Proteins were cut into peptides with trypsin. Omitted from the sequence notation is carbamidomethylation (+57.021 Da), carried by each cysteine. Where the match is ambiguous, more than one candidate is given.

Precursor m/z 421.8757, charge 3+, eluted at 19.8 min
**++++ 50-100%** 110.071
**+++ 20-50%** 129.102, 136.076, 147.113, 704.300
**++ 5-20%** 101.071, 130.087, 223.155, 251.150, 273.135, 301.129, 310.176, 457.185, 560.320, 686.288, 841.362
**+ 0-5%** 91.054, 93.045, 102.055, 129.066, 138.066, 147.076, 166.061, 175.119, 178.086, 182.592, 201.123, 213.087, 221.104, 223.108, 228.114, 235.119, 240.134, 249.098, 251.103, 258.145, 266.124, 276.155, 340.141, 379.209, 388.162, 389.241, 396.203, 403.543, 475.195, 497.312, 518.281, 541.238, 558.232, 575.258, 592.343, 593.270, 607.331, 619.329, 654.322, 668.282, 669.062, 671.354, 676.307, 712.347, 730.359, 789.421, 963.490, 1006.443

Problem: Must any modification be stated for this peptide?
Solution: No.

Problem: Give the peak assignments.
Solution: 101.07: immonium Q; 110.07: immonium H; 129.10: y1-H2O; 130.09: y1-NH3; 136.08: immonium Y; 147.08: y2-NH3²⁺; 147.11: y1; 223.11: YS-CO internal; 223.16: HL-CO internal; 251.10: YS internal; 251.15: HL internal; 266.12: QH internal; 273.14: a2; 301.13: b2; 310.18: y2; 379.21: QHL internal; 388.16: b3; 457.19: b4-H2O; 475.20: b4; 558.23: b5-H2O; 560.32: y4; 671.35: y5-NH3; 676.31: a6; 686.29: b6-H2O; 704.30: b6; 789.42: y6; 841.36: b7; 963.49: y8

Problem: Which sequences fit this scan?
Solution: HYSSTQHLYK
How sure: near certain, 99%

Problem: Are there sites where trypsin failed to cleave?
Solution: There are none.

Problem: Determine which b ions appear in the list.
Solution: b2, b3, b4, b6 and b7.

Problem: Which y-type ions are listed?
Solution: y1, y2, y4, y6 and y8.

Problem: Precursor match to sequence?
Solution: The m/z should be 421.8754 in theory, so the error is +0.7 ppm.